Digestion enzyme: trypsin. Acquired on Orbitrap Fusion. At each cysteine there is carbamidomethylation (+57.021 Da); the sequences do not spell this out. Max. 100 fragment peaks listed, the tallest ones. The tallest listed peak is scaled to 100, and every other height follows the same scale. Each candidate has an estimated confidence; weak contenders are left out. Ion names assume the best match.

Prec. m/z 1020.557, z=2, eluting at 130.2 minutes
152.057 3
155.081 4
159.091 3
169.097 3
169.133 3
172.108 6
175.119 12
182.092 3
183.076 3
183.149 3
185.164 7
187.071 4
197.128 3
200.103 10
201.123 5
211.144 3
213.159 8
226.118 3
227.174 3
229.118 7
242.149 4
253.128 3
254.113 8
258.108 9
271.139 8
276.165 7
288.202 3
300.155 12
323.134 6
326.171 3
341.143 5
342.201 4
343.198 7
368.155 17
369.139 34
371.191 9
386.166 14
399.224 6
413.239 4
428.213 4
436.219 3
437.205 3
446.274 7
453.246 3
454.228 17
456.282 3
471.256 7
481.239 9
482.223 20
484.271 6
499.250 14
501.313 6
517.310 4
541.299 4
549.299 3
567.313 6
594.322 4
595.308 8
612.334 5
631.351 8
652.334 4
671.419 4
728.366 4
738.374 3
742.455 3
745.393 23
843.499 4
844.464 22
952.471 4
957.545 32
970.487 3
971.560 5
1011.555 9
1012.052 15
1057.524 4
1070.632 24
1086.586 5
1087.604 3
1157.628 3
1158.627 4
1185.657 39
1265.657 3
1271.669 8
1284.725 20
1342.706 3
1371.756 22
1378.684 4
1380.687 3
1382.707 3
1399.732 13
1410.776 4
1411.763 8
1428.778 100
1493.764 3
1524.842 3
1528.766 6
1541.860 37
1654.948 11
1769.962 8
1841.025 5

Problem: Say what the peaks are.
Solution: 175.12 [y1 +R]; 276.17 [y2 +T]; 446.27 [y4 +GI]; 517.31 [y5 +A]; 631.35 [y6 +N]; 745.39 [y7 +N]; 844.46 [y8 +V]; 957.55 [y9 +L]; 1070.63 [y10 +I]; 1185.66 [y11 +D]; 1284.73 [y12 +V]; 1371.76 [y13 +S]; 1428.78 [y14 +G]; 1541.86 [y15 +L]; 1654.95 [y16 +L]; 1769.96 [y17 +D]; 1841.03 [y18 +A]; 200.10 [b2 +QA]; 271.14 [b3 +A]; 386.17 [b4 +D]; 499.25 [b5 +L]; 612.33 [b6 +L]; 970.49 [b10]; 728.37 [y7-NH3]; 1410.78 [y14-H2O]; 1411.76 [y14-NH3]; 1524.84 [y15-NH3]; 182.09 [b2-H2O]; 183.08 [b2-NH3]; 253.13 [b3-H2O]; 254.11 [b3-NH3]; 368.16 [b4-H2O]; 369.14 [b4-NH3]; 481.24 [b5-H2O]; 482.22 [b5-NH3]; 594.32 [b6-H2O]; 595.31 [b6-NH3]; 652.33 [b7-NH3]; 738.37 [b8-H2O]; 952.47 [b10-H2O]; 172.11 [a2]; 471.26 [a5]; 1011.56 [precursor-H2O++]; 1012.05 [precursor-NH3++]; 185.16 [internal LV-CO]; 187.07 [internal AD]; 201.12 [internal DL-CO]; 213.16 [internal LV]; 227.17 [internal LL]; 229.12 [internal DL]; 242.15 [internal AGI]; 258.11 [internal AAD]; 300.16 [internal ADL]; 342.20 [internal DLL]; 343.20 [internal AGIT]; 371.19 [internal AADL]; 399.22 [internal DLLG]; 413.24 [internal ADLL]

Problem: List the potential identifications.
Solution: QAADLLGSVDILVNNAGITR (prob. 99%)

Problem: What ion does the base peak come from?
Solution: Peak m/z 1428.778 -> y14: the last 14 residues (GSVDILVNNAGITR), charge 1+.